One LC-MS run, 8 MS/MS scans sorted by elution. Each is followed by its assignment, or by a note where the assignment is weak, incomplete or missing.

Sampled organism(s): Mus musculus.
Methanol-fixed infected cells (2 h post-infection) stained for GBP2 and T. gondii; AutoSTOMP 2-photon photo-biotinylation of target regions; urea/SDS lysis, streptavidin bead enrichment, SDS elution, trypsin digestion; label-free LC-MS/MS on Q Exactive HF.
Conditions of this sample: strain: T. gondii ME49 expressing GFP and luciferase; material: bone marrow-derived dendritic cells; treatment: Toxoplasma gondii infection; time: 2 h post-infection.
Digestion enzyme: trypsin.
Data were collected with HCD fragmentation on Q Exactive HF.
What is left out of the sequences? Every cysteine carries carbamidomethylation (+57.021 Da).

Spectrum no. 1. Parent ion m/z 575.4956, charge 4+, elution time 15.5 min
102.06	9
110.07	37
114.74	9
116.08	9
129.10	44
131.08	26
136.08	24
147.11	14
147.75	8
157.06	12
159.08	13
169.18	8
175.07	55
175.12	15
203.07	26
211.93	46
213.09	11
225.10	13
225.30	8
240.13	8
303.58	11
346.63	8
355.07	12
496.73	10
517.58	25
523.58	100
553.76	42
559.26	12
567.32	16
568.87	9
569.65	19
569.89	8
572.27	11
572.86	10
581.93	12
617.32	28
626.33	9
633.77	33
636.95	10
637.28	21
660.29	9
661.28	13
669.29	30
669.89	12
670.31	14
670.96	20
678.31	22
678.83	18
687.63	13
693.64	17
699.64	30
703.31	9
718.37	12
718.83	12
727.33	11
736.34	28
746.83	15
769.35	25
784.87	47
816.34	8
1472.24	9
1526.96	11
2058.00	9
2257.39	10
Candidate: DSSTM[Oxidation]SHTVACGGGGDHSHQVR
ID confidence: good
Other possibilities: none in contention
Identified fragments: [(175.12, "y1"), (626.33, "y5"), (496.73, "y9^2"), (553.76, "y11^2"), (633.77, "y12^2"), (669.29, "y13^2"), (718.83, "y14^2"), (769.35, "y15^2"), (636.95, "y18^3"), (699.64, "y20^3"), (203.07, "b2"), (175.07, "a2"), (110.07, "immonium H"), (637.28, "y18^3 13C")]

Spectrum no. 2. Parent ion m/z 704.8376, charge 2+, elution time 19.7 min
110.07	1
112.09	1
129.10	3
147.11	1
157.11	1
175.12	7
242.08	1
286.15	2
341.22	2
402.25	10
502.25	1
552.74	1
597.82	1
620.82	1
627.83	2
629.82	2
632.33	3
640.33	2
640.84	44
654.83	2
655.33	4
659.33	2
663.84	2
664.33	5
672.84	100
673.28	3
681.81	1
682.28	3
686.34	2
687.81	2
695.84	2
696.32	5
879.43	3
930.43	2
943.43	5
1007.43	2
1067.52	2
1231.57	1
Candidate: RM[Oxidation]M[Oxidation]EVAAADVQR
ID confidence: tentative
Other possibilities: none in contention
Identified fragments: [(175.12, "y1"), (402.25, "y3"), (1007.43, "b9"), (157.11, "y1-18"), (286.15, "y2-17"), (943.43, "b9-64"), (672.84, "prec-64^2"), (695.84, "prec-18^2"), (696.32, "prec-17^2"), (112.09, "immonium R-17")]

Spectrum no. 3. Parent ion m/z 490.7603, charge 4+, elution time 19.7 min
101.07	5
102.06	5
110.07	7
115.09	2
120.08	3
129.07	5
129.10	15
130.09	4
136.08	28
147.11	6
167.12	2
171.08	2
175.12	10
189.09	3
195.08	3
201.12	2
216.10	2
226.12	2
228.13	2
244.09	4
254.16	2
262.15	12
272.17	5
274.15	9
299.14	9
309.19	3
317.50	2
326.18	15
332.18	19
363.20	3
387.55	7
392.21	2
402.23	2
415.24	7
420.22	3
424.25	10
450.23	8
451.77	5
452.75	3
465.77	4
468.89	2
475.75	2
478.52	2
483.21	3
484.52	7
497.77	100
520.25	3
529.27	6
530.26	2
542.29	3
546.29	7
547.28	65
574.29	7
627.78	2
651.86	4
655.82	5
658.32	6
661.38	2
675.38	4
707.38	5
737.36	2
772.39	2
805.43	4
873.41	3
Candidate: RPAPARPTM[Oxidation]PPPQPSSTR
ID confidence: firm
Other possibilities: none in contention
Identified fragments: [(175.12, "y1"), (363.20, "y3"), (450.23, "y4"), (547.28, "y5"), (274.15, "y5^2"), (772.39, "y7"), (254.16, "b2"), (424.25, "b8^2"), (497.77, "b9^2"), (332.18, "b9^3"), (546.29, "b10^2"), (707.38, "b13^2"), (529.27, "y5-18"), (530.26, "y5-17"), (658.32, "y6-17"), (415.24, "b8-18^2"), (171.08, "int. ST-18"), (189.09, "int. ST"), (226.12, "int. PQ"), (420.22, "int. PPPQ"), (101.07, "immonium Q")]

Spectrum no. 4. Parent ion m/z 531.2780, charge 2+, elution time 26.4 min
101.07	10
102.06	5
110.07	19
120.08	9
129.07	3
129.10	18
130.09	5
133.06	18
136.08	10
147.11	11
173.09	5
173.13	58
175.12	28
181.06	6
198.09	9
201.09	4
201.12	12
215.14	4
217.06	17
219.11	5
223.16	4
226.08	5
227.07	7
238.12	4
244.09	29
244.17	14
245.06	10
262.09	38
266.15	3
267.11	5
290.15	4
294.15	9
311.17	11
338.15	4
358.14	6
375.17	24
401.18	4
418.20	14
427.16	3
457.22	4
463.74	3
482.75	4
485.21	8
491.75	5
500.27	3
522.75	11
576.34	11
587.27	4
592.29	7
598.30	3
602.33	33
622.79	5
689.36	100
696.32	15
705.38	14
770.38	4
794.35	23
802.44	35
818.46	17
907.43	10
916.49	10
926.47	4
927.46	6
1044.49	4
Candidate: DQLESTQIK
ID confidence: good
Other possibilities: none in contention
Identified fragments: [(147.11, "y1"), (576.34, "y5"), (705.38, "y6"), (818.46, "y7"), (244.09, "b2"), (129.10, "y1-18"), (130.09, "y1-17"), (226.08, "b2-18"), (227.07, "b2-17"), (101.07, "immonium Q"), (102.06, "immonium E")]
Another precursor seems to contribute: M[Oxidation]NLSAIQDR [z=2] - y1 175.12, b2 262.09, y2 290.15, b3 375.17, y3 418.20, y5 602.33, y6 689.36, y7 802.44, y8 916.49

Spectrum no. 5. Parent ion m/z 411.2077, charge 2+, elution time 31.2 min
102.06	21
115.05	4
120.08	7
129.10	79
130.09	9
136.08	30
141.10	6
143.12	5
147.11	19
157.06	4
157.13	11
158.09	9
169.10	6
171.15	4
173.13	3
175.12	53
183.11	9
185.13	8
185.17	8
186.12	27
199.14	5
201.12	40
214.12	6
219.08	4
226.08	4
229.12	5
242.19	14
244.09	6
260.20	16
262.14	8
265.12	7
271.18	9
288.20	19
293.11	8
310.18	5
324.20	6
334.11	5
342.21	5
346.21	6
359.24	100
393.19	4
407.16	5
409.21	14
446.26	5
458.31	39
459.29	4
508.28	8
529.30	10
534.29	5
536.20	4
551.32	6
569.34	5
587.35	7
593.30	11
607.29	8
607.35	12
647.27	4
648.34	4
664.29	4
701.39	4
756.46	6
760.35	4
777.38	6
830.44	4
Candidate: DLM[Oxidation]ADLK
ID confidence: good
Other possibilities: none in contention
Identified fragments: [(147.11, "y1"), (260.20, "y2"), (446.26, "y4"), (593.30, "y5"), (229.12, "b2"), (129.10, "y1-18"), (130.09, "y1-17"), (242.19, "y2-18"), (529.30, "y5-64"), (201.12, "a2")]

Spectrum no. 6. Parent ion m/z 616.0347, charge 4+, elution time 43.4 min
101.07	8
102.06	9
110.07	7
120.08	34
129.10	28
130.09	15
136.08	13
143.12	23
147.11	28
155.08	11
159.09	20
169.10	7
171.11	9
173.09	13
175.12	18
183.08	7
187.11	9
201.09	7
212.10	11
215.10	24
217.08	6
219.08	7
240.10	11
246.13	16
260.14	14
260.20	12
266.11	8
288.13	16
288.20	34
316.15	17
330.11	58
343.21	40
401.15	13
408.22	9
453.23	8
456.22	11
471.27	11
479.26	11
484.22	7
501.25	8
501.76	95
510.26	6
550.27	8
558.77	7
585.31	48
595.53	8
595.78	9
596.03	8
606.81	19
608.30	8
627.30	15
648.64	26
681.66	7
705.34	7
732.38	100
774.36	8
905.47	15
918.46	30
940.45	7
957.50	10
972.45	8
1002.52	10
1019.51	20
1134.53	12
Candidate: EAM[Oxidation]AVFM[Oxidation]EHSFKDENQQFLK
ID confidence: good
Other possibilities: none in contention
Identified fragments: [(147.11, "y1"), (260.20, "y2"), (972.45, "y15^2"), (648.64, "y15^3"), (681.66, "y16^3"), (705.34, "y17^3"), (201.09, "b2"), (129.10, "y1-18"), (130.09, "y1-17"), (940.45, "y15-64^2"), (183.08, "b2-18"), (330.11, "b3-18"), (401.15, "b4-18"), (102.06, "a1"), (173.09, "a2"), (101.07, "immonium Q"), (110.07, "immonium H"), (120.08, "immonium F")]

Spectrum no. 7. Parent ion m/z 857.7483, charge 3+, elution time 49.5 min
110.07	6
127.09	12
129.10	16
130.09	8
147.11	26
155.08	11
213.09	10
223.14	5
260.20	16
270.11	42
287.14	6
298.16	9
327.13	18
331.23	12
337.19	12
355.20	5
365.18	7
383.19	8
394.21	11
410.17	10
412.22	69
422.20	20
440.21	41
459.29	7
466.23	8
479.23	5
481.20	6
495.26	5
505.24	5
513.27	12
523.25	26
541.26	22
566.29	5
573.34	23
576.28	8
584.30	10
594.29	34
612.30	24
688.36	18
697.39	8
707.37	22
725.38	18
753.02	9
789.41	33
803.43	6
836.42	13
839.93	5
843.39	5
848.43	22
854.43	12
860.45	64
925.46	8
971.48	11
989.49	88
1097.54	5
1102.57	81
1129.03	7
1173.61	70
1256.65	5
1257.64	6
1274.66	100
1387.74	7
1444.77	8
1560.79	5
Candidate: WKHEQGSIEM[Oxidation]FEHLVNSNELK
ID confidence: tentative
Other possibilities: none in contention
Identified fragments: [(147.11, "y1"), (260.20, "y2"), (803.43, "y7"), (1129.03, "y19^2"), (753.02, "y19^3"), (129.10, "y1-18"), (130.09, "y1-17"), (298.16, "b2-17"), (836.42, "prec-64^3"), (110.07, "immonium H")]
Another precursor seems to contribute: GPDGLTALEATDNQAIK [z=2] - b2 155.08, b3 270.11, b4 327.13, y3 331.23, b5 440.21, y4 459.29, b6 541.26, y5 573.34, b7 612.30, y6 688.36, b8 725.38, y7 789.41, b9 854.43, y8 860.45, b10 925.46, y9 989.49, y10 1102.57, y11 1173.61, y12 1274.66, y13 1387.74, y14 1444.77

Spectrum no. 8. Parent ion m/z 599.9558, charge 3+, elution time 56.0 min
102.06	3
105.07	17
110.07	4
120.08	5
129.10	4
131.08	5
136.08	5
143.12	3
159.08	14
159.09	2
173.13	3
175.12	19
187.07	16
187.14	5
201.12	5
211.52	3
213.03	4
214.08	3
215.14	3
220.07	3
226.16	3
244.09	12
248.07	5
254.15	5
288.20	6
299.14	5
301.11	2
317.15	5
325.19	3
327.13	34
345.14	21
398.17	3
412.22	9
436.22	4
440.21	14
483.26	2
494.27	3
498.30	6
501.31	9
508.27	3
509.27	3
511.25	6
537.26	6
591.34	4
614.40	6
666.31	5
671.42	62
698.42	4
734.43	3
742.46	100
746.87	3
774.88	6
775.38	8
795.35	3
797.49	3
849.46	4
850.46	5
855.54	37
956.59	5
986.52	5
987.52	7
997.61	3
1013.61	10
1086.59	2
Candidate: EVGQIYEALEETSSSR
ID confidence: good
Other possibilities: none in contention
Identified fragments: [(175.12, "y1"), (436.22, "y4"), (537.26, "y5"), (666.31, "y6"), (795.35, "y7"), (509.27, "b5-18"), (102.06, "a1"), (201.12, "a2"), (136.08, "immonium Y")]
Another precursor seems to contribute: SCGSSCAVHDLIFWR [z=3] - b2 248.07, y3 508.27, y5 734.43, y6 849.46, y7 986.52